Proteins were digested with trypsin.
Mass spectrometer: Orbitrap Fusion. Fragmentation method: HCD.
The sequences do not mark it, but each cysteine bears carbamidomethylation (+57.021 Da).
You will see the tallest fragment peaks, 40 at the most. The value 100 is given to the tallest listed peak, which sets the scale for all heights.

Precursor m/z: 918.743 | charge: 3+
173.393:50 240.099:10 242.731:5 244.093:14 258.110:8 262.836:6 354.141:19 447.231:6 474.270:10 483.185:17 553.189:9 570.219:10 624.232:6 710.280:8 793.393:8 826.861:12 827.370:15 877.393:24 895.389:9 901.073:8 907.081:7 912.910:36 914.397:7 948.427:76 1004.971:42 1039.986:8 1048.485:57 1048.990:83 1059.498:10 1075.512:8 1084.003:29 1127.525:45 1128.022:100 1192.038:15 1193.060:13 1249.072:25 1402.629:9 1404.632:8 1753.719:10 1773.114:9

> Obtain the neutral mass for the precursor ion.
The expression (m/z − 1.00728) × 3 evaluates to 2753.207 Da.

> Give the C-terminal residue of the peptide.
R, that is, arginine.

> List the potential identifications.
1. EQNESASIAATSYDIDHEFGDLADR (near certain)

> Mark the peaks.
y21(2+)+i (1128.022) | y19(2+)+i (1048.990) | y17(2+) (948.427) | y19(2+) (1048.485) | y21(2+) (1127.525) | y18(2+) (1004.971) | y16(2+) (912.910) | y20(2+) (1084.003) | y23(2+) (1249.072) | y15(2+) (877.393) | b3-H2O (354.141) | b4-H2O (483.185) | y14(2+)+i (827.370) | y22(2+) (1192.038) | NE internal (244.093) | y14(2+) (826.861) | y4 (474.270) | b5-H2O (570.219) | y9 (1059.498) | b2-H2O (240.099) | y12 (1402.629) | y7 (793.393) | y19-NH3(2+) (1039.986) | b2 (258.110)

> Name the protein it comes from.
ECF RNA polymerase sigma factor SigK (sigK, A0A0D8FYM4), residues 117 to 141.